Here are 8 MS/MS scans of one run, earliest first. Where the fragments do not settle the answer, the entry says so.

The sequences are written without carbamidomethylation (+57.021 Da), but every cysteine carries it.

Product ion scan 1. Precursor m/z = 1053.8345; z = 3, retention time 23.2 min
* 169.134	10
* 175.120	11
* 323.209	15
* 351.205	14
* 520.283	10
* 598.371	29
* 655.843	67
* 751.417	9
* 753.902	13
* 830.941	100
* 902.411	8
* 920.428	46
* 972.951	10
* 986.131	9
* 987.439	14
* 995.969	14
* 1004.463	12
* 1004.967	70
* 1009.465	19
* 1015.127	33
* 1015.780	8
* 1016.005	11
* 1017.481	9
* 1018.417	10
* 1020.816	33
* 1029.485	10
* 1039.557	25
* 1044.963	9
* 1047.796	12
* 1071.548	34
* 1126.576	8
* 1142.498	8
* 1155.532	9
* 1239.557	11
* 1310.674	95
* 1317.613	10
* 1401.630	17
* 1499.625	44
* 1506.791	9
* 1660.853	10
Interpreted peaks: y1 at 175.120, int(PGPV) at 351.205, y9^2+ at 520.283, y5 at 598.371, y12^2+ at 655.843, y14^2+ at 753.902, y16^2+ at 830.941, b10-98 at 920.428, b11-98 at 1017.481, y9 at 1039.557, y21^2+ at 1071.548, y12 at 1310.674, b15-98 at 1401.630, b15 at 1499.625, y14 at 1506.791
Assignment: YGGSVGSRSS[Phospho]PPATDPGPVPSSPSQEPPTKR
Probability: 0.45
Could also be: YGGS[Phospho]VGSRSSPPATDPGPVPSSPSQEPPTKR (0.25); YGGSVGS[Phospho]RSSPPATDPGPVPSSPSQEPPTKR (0.10); YGGSVGSRS[Phospho]SPPATDPGPVPSSPSQEPPTKR (0.05)

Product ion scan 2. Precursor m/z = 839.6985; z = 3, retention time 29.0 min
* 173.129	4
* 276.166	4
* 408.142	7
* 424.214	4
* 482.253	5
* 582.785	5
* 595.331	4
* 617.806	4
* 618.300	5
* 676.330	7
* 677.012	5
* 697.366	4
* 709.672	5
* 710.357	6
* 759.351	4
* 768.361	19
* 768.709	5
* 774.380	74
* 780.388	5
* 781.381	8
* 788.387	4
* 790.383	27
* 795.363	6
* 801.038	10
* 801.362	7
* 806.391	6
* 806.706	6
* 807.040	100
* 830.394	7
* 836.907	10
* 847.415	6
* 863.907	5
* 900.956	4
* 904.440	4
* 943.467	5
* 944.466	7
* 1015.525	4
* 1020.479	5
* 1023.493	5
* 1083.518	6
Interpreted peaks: y2 at 276.166, b3 at 408.142, y7-98^2+ at 424.214, y4-98 at 482.253, y5-98 at 595.331, y6-98 at 710.357, b13-98^2+ at 806.391, prec-98^3+ at 807.040, y7-98 at 847.415, b14-98^2+ at 863.907
Assignment: YEDIKS[Phospho]KEEQELHDIHS[Phospho]TR
Probability: 0.85
Could also be: none
Monoisotopic mass: 2516.0622 Da | Mass error: +4.6 ppm

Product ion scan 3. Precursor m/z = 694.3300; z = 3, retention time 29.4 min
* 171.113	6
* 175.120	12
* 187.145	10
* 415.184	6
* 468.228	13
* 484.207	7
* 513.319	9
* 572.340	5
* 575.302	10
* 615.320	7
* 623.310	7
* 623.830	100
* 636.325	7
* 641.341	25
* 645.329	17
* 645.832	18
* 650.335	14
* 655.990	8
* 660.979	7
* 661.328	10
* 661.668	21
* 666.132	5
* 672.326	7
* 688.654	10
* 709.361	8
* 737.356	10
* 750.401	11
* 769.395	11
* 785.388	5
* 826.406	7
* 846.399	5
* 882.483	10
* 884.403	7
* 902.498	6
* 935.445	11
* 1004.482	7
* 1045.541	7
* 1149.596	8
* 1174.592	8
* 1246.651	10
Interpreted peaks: a2 at 171.113, y1 at 175.120, b4 at 415.184, b5-98 at 484.207, y10^2+ at 575.302, y11-17^2+ at 615.320, y11^2+ at 623.830, prec-98^3+ at 661.668, prec-17^3+ at 688.654, b8-98 at 737.356, y14^2+ at 750.401, y10 at 1149.596, y11 at 1246.651
Assignment: TPTDS[Phospho]PGVPPSANAHHLFR
Probability: 0.80
Could also be: T[Phospho]PTDSPGVPPSANAHHLFR (0.10)
Another precursor seems to contribute: TIEYLQPNPASR (2+, m/z 694.87): y6 at 641.341, y7 at 769.395, y8 at 882.483, y10 at 1174.592

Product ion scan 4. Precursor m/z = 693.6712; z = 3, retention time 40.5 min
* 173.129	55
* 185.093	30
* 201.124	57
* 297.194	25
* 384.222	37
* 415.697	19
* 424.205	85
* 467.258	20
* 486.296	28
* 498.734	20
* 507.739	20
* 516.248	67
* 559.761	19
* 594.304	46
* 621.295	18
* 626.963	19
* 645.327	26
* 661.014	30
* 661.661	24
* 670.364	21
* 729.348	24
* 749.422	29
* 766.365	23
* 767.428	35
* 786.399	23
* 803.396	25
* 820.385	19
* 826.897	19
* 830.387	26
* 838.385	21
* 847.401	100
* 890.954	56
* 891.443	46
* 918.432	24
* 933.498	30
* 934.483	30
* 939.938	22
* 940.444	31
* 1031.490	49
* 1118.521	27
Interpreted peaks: a2 at 173.129, int(SP) at 185.093, b2 at 201.124, int(PAK) at 297.194, b8-18^2+ at 415.697, y7^2+ at 424.205, y9-98^2+ at 467.258, y4 at 486.296, y9-17^2+ at 507.739, y9^2+ at 516.248, y10^2+ at 559.761, y17^3+ at 626.963, prec-98^3+ at 661.014, y7-98 at 749.422, b8-18 at 830.387, y7 at 847.401, y17-98^2+ at 890.954, y17^2+ at 939.938, y17^2+ iso1 at 940.444, y9 at 1031.490, y10 at 1118.521
Assignment: LSPAKS[Phospho]PSLSPSPPS[Phospho]PIEK
Probability: 0.75
Could also be: LSPAKSPS[Phospho]LSPSPPS[Phospho]PIEK (0.05); LSPAKS[Phospho]PSLSPS[Phospho]PPSPIEK (0.05)

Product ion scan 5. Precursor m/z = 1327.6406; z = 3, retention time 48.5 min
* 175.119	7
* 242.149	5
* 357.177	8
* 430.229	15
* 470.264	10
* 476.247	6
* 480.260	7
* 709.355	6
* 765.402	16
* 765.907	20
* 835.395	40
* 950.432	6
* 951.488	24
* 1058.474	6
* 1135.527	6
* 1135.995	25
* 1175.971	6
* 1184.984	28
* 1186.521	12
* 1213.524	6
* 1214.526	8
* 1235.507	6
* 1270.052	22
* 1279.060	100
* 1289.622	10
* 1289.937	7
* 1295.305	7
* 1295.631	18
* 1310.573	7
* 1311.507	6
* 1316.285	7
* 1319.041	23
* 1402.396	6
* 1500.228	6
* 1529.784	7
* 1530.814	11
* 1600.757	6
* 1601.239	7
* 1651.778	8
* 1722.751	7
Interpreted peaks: b3 at 242.149, y4 at 430.229, b5 at 470.264, y15^2+ at 765.402, y15^2+ iso1 at 765.907, y39^3+ at 1289.937, y15 at 1529.784
Assignment: IGALDLTNSSSSSSPTTTTHSPAAS[Phospho]PPPHTAVLESAPADK
Probability: 0.15
Could also be: IGALDLTNSSSSSSPTTTTHS[Phospho]PAASPPPHTAVLESAPADK (0.15); IGALDLTNSSSSSS[Phospho]PTTTTHSPAASPPPHTAVLESAPADK (0.10)

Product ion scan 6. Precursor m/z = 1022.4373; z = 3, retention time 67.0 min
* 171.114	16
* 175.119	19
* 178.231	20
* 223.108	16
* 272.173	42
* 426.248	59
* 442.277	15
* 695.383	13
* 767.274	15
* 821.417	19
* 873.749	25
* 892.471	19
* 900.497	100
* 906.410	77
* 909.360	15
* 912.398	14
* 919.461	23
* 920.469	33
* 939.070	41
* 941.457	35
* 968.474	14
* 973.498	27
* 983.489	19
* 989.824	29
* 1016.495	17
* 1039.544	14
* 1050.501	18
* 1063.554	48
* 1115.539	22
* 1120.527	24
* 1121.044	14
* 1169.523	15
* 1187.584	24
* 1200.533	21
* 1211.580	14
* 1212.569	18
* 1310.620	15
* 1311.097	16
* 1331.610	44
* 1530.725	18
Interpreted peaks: y1 at 175.119, a2 at 223.108, y4 at 426.248, y12^2+ at 695.383, y16-98^2+ at 892.471, y8 at 900.497, y24^3+ at 939.070, y16^2+ at 941.457, y9 at 1063.554, y20-98^2+ at 1120.527, y20^2+ at 1169.523, y21-98^2+ at 1200.533
Assignment: YSPGYCSSDS[Phospho]PLDS[Phospho]PTKYPTLYPPGR
Probability: 0.45
Could also be: YSPGYCSS[Phospho]DSPLDS[Phospho]PTKYPTLYPPGR (0.20); YSPGYCS[Phospho]SDSPLDS[Phospho]PTKYPTLYPPGR (0.20)

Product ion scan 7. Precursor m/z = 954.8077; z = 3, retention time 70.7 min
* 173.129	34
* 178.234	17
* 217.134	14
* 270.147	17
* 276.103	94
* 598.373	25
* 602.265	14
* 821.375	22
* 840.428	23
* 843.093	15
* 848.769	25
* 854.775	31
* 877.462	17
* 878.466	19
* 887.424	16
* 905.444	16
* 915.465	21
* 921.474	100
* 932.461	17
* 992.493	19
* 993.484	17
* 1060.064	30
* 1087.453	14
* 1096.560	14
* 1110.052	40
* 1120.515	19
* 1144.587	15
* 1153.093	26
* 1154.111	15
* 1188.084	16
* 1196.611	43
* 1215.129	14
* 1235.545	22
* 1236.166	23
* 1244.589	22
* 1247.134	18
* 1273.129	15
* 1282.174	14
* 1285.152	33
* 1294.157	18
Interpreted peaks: y2 at 276.103, b19^2+ at 1110.052, b21^2+ at 1215.129, y22-18^2+ at 1273.129, b23-18^2+ at 1285.152, b23^2+ at 1294.157
Assignment: AEVSSSIYFHKPRES[Phospho]PPLLPLGTPC
Probability: 0.25
Could also be: AEVSSSIY[Phospho]FHKPRESPPLLPLGTPC (0.15); AEVS[Phospho]SSIYFHKPRESPPLLPLGTPC (0.10); AEVSS[Phospho]SIYFHKPRESPPLLPLGTPC (0.05)

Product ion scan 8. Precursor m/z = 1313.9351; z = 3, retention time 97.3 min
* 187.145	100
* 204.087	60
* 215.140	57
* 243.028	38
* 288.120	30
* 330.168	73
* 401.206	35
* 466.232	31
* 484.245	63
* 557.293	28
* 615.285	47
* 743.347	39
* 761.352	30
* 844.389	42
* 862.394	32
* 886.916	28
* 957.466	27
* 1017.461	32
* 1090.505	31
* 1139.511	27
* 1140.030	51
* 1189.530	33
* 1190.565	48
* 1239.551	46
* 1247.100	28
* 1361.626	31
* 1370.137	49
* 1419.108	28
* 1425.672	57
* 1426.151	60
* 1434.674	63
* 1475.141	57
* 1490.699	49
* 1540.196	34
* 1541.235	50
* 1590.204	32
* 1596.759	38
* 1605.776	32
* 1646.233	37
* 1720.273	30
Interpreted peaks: a2 at 187.145, b2 at 215.140, int(DAT) at 288.120, b3 at 330.168, b4 at 401.206, b5-18 at 484.245, b6-18 at 615.285, b7-18 at 743.347, b7 at 761.352, b8-18 at 844.389, b8 at 862.394, b9-18 at 957.466, y17^2+ at 1017.461, y19-98^2+ at 1090.505, y20-98^2+ at 1140.030, y21-98^2+ at 1190.565, y21^2+ at 1239.551, y22-98^2+ at 1247.100, y23^2+ at 1361.626, y24-98^2+ at 1370.137, y24^2+ at 1419.108, y26-98^2+ at 1490.699, y27-98^2+ at 1541.235, y27^2+ at 1590.204
Assignment: TLDATMQTLQDMLTVEDFDVSDAFQHSRSTES[Phospho]IK
Probability: 0.30
Could also be: TLDATMQTLQDMLTVEDFDVSDAFQHSRS[Phospho]TESIK (0.20); TLDATMQTLQDMLTVEDFDVSDAFQHS[Phospho]RSTESIK (0.15); TLDATMQTLQDMLTVEDFDVSDAFQHSRST[Phospho]ESIK (0.10)

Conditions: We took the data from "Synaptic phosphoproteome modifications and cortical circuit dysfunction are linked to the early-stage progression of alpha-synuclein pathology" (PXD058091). Sampled organism(s): Mus musculus. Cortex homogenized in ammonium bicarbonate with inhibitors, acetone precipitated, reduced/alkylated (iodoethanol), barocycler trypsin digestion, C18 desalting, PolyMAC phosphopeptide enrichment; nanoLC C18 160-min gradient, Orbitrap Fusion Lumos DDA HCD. Experimental condition: strain: C57; material: sensorimotor cortex homogenate; treatment: alpha-synuclein preformed fibrils; time: 3 months post-injection; extract: phosphopeptide enrichment (PolyMAC). The digestion used trypsin. Spectra from Orbitrap Fusion Lumos, fragmentation method HCD.